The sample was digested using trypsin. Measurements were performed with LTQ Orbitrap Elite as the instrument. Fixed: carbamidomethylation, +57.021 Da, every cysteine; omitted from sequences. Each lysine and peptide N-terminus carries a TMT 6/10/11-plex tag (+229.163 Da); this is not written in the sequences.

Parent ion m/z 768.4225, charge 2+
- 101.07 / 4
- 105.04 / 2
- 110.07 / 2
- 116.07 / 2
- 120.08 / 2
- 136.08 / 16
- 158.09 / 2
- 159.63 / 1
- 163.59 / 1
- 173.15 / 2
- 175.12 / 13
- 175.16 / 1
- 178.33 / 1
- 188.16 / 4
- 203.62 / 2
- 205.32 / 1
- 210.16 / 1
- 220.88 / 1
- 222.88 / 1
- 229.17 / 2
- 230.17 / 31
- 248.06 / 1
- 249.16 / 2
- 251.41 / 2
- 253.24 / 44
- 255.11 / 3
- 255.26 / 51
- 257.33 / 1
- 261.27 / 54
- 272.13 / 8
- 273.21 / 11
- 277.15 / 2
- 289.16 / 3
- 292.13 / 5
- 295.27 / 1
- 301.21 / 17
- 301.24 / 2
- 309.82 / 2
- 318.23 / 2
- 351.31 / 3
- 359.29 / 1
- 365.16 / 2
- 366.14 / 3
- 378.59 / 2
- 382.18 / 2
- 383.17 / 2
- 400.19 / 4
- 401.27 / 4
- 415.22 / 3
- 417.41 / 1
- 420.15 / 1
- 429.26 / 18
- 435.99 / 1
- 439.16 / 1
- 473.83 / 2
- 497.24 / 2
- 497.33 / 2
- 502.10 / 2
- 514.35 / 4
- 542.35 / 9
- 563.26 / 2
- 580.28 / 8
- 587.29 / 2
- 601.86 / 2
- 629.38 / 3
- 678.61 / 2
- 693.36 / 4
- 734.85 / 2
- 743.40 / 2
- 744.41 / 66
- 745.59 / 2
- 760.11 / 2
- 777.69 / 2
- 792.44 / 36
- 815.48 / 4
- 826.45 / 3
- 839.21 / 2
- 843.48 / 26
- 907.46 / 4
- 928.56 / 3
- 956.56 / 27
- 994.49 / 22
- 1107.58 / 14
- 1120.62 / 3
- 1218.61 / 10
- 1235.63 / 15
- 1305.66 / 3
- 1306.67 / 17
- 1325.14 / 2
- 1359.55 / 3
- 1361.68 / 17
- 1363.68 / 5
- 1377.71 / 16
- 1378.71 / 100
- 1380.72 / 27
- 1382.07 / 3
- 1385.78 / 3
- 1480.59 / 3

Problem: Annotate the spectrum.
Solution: 175.12 is y1+ +R | 289.16 is y2+ +N | 580.28 is y4+ +YQ | 693.36 is y5+ +L | 792.44 is y6+ +V | 907.46 is y7+ +D | 994.49 is y8+ +S | 1107.58 is y9+ +I | 1235.63 is y10+ +Q | 301.21 is b1+ +A | 429.26 is b2+ +Q | 542.35 is b3+ +I | 629.38 is b4+ +S | 744.41 is b5+ +D | 843.48 is b6+ +V | 956.56 is b7+ +L | 158.09 is y1-NH3+ | 272.13 is y2-NH3+ | 400.19 is y3-NH3+ | 563.26 is y4-NH3+ | 1218.61 is y10-NH3+ | 826.45 is b6-NH3+ | 273.21 is a1+ | 401.27 is a2+ | 514.35 is a3+ | 815.48 is a6+ | 249.16 is LY-CO internal | 277.15 is LY internal | 292.13 is YQ internal | 415.22 is ISDV internal | 101.07 is imm(Q) | 136.08 is imm(Y) | 230.17 is tag ion

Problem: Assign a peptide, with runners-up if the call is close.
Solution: AQISDVLYQNR
Conf.: very strong

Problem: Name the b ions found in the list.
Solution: b1, b2, b3, b4, b5, b6 and b7.

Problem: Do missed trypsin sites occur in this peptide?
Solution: Missed sites: 0.